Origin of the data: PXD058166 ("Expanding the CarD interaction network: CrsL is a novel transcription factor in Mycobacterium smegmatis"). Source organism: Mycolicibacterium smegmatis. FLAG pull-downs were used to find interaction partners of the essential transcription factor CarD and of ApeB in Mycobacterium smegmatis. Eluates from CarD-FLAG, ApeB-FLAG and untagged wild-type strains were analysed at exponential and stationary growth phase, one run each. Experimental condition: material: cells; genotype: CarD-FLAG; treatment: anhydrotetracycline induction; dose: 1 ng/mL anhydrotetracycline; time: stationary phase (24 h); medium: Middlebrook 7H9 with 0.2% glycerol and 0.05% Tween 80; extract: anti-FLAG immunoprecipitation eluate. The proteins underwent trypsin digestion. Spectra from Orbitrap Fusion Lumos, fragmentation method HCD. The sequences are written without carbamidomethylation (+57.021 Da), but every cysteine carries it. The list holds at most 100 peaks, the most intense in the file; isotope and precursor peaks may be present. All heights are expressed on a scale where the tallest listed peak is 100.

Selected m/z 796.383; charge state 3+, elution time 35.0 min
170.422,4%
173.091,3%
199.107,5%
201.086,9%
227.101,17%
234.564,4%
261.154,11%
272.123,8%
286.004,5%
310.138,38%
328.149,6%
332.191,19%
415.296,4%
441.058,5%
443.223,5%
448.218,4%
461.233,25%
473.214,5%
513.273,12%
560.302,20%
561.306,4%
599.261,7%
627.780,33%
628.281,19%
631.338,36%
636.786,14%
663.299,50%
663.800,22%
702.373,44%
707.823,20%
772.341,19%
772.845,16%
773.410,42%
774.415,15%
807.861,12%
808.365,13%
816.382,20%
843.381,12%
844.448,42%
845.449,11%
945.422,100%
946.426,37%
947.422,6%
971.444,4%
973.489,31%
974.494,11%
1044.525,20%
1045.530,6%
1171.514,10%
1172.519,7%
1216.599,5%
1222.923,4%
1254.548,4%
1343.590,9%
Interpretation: RGVAESTDEPETAAEAAAAVEAGGK (99%)
Elemental formula: C97H159N29O41
Monoisotopic mass: 2386.1248 Da
Matched intensity: 96%
Cleavages seen: 15 of 24
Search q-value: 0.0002
From protein: Protein translocase subunit SecE (secE, I7G5B1)
Residues: 44-68
Order not fixed by the main ion series: R1-E5, S6-D8, P10-E11, G23-K25
Fragment assignments: {"261.154": "y(3)", "332.191": "y(4)", "461.233": "y(5)", "560.302": "y(6)", "631.338": "y(7)", "702.373": "y(8)", "773.410": "y(9)", "844.448": "y(10)", "973.489": "y(11)", "1044.525": "y(12)", "1216.599": "y(14)", "513.273": "b(5)", "816.382": "b(8)", "945.422": "b(9)", "473.214": "b(9)^2", "1171.514": "b(11)", "636.786": "b(12)^2", "1343.590": "b(13)", "707.823": "b(14)^2", "772.341": "b(15)^2", "807.861": "b(16)^2", "843.381": "b(17)^2", "443.223": "y(5)-18", "1254.548": "b(12)-18", "627.780": "b(12)-18^2", "663.299": "b(13)-18^2", "173.091": "TA internal", "199.107": "EP-28 internal", "201.086": "AE internal", "227.101": "EP internal", "272.123": "AAE internal", "310.138": "PET-18 internal", "328.149": "PET internal", "599.261": "PETAAE internal", "561.306": "y(6) iso1", "628.281": "b(12)-18^2 iso1", "663.800": "b(13)-18^2 iso1", "772.845": "b(15)^2 iso1", "774.415": "y(9) iso1", "808.365": "b(16)^2 iso1", "845.449": "y(10) iso1", "946.426": "b(9) iso1", "947.422": "b(9) iso2", "974.494": "y(11) iso1", "1045.530": "y(12) iso1", "1172.519": "b(11) iso1"}